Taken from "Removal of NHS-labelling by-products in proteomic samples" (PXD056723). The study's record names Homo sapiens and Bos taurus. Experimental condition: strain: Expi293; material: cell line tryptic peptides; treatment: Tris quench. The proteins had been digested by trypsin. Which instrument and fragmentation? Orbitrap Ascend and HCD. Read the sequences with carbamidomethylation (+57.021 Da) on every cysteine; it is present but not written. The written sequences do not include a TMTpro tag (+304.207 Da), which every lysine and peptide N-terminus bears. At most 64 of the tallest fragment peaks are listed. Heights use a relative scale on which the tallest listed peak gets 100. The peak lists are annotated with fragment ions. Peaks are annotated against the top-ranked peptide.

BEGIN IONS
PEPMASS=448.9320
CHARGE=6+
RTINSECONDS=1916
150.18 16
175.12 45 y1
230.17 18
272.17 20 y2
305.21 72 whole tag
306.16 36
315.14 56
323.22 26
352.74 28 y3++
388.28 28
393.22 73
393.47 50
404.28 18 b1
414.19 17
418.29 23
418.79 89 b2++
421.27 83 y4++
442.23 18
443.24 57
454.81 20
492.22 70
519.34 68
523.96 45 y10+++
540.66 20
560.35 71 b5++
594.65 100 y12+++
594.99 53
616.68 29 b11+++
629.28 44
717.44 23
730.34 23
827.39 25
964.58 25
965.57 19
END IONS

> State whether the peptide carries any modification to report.
No, none to report.

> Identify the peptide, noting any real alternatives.
VKAPDNRETLDHKPR - high, 99%

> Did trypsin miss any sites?
The enzyme failed to cut after K2 and R7, giving a count of 2.

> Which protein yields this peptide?
Dolichyl-diphosphooligosaccharide--protein glycosyltransferase subunit STT3B (STT3B, Q8TCJ2, Homo sapiens), residues 772 to 786; it is shared, with other genes numbering 1.

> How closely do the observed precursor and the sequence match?
The calculated m/z is 448.9348, so the error is -6.3 ppm.